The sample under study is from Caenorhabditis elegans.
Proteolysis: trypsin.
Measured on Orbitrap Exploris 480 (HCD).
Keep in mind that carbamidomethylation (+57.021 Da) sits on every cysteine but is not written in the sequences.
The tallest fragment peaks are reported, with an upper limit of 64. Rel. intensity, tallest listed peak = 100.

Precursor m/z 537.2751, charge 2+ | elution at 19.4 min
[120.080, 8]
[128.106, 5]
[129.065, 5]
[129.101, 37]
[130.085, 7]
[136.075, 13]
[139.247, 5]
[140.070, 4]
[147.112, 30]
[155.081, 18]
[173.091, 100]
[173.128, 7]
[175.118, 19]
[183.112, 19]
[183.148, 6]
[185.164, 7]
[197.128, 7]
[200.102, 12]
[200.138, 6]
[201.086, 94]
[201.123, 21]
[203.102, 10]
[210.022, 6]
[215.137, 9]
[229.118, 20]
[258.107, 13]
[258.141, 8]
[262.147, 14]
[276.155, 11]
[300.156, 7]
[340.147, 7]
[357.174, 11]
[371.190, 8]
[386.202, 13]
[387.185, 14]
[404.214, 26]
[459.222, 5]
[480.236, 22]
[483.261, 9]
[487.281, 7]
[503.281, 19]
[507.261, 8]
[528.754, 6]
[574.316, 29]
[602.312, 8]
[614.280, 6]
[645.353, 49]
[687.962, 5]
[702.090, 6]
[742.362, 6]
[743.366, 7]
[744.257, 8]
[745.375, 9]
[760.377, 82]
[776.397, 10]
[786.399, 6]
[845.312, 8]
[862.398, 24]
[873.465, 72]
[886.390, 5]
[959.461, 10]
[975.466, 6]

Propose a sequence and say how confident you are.
1) AELDAAVQEK - 0.99

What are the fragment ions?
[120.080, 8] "?"
[128.106, 5] "?"
[129.065, 5] "?"
[129.101, 37] "y1-H2O"
[130.085, 7] "y1-NH3"
[136.075, 13] "?"
[139.247, 5] "?"
[140.070, 4] "?"
[147.112, 30] "y1"
[155.081, 18] "?"
[173.091, 100] "a2"
[173.128, 7] "?"
[175.118, 19] "?"
[183.112, 19] "?"
[183.148, 6] "?"
[185.164, 7] "?"
[197.128, 7] "?"
[200.102, 12] "?"
[200.138, 6] "?"
[201.086, 94] "b2"
[201.123, 21] "int. LD-CO"
[203.102, 10] "?"
[210.022, 6] "?"
[215.137, 9] "?"
[229.118, 20] "int. LD"
[258.107, 13] "int. QE"
[258.141, 8] "y2-H2O"
[262.147, 14] "?"
[276.155, 11] "y2"
[300.156, 7] "int. LDA"
[340.147, 7] "?"
[357.174, 11] "int. VQE"
[371.190, 8] "int. LDAA"
[386.202, 13] "y3-H2O"
[387.185, 14] "y3-NH3"
[404.214, 26] "y3"
[459.222, 5] "?"
[480.236, 22] "?"
[483.261, 9] "?"
[487.281, 7] "?"
[503.281, 19] "y4"
[507.261, 8] "?"
[528.754, 6] "p-NH3++"
[574.316, 29] "y5"
[602.312, 8] "?"
[614.280, 6] "?"
[645.353, 49] "y6"
[687.962, 5] "?"
[702.090, 6] "?"
[742.362, 6] "y7-H2O"
[743.366, 7] "?"
[744.257, 8] "?"
[745.375, 9] "?"
[760.377, 82] "y7"
[776.397, 10] "?"
[786.399, 6] "?"
[845.312, 8] "?"
[862.398, 24] "?"
[873.465, 72] "y8"
[886.390, 5] "?"
[959.461, 10] "?"
[975.466, 6] "?"